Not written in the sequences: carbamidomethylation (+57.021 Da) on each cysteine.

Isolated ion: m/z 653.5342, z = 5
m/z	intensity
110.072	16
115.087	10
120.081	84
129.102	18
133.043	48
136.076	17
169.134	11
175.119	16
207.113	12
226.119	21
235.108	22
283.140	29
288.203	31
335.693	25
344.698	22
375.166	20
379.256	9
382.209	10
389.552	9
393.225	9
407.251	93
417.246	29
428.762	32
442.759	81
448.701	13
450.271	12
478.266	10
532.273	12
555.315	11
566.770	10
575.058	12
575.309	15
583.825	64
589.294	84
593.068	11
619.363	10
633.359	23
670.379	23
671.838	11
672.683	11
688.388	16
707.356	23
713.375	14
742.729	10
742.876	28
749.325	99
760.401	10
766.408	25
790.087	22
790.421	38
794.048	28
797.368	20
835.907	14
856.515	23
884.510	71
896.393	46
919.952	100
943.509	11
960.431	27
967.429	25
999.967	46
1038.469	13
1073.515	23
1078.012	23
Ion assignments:
imm H	110.072
imm F	120.081
imm C(cam)	133.043
y1	175.119
internal PQ	226.119
internal PQG	283.140
y2	288.203
b6-H2O++	335.693
b6++	344.698
y6++	375.166
a3	379.256
internal VPQG	382.209
b11+++	389.552
b7++	393.225
b3	407.251
y3	417.246
b8++	442.759
y7++	448.701
internal PPSPV	478.266
y4	532.273
b10++	555.315
b11-NH3++	575.309
b11++	583.825
y5	589.294
b12++	633.359
b6-H2O	670.379
b18+++	672.683
b6	688.388
b13++	713.375
b20+++	742.729
y6	749.325
b21+++	766.408
b22+++	790.087
b22+++ 13C	790.421
y21+++	794.048
y14++	835.907
a8	856.515
b8	884.510
y7	896.393
y16++	919.952
y8	967.429
y17++	999.967
y9	1038.469
y19++	1078.012
Possible peptides:
1. RLHPPSPVPQGVCPAHREPLAAFCGDELR, confident, 99%
Theoretical neutral mass: 3262.6240 Da | Precursor error: +3.2 ppm | Bonds covered: 19 of 28 | Observed mass: 3262.635 Da

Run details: Sample species: Homo sapiens. Conditions of this sample: strain: HEK293; material: cells; fraction: 04. The digest was prepared with trypsin. The technique used to fragment the peptides was HCD.